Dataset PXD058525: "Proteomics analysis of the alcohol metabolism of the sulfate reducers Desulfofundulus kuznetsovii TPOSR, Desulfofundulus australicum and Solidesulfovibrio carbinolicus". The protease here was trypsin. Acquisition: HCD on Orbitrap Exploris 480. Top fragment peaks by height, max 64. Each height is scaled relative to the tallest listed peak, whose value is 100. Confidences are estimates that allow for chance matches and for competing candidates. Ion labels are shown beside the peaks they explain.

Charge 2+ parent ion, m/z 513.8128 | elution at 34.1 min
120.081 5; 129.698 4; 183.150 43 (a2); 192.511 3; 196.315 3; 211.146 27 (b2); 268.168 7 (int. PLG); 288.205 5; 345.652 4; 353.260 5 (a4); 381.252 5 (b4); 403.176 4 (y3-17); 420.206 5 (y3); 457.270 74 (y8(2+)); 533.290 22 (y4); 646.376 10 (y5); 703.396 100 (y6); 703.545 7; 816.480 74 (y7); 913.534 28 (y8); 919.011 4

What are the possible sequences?
1. LPLGLLNMR 99%

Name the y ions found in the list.
y3, y4, y5, y6, y7 and y8.